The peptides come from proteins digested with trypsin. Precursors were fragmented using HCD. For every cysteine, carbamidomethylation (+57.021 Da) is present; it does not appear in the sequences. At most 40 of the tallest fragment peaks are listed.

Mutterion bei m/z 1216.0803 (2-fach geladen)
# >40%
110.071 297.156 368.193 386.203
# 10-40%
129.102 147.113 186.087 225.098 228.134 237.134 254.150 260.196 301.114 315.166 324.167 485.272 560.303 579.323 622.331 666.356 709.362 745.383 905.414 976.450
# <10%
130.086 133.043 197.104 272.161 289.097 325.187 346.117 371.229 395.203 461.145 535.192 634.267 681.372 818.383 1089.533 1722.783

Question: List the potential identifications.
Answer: (carb)-ALSAVHSPTFCQLACGQDGQLK
Probability: 99%

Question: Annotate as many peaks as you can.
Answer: 147.113 is y1, 260.196 is y2, 560.303 is y5, 745.383 is y7, 905.414 is y8, 976.450 is y9, 1089.533 is y10, 1722.783 is y15, 228.134 is b2, 315.166 is b3, 386.203 is b4, 485.272 is b5, 622.331 is b6, 709.362 is b7, 129.102 is y1-H2O, 130.086 is y1-NH3, 371.229 is y3-NH3, 297.156 is b3-H2O, 368.193 is b4-H2O, 681.372 is a7, 186.087 is int(GQ), 197.104 is int(HS-CO), 225.098 is int(HS), 237.134 is int(VH), 254.150 is int(LSA-H2O), 272.161 is int(LSA), 289.097 is int(CQ), 301.114 is int(GQD), 324.167 is int(VHS), 346.117 is int(CGQ), 395.203 is int(SAVH), 461.145 is int(CGQD), 634.267 is int(PTFCQ), 110.071 is imm H, 133.043 is imm C(cam)

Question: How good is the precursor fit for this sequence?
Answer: The calculated m/z is 1216.0783, so the error is +1.7 ppm.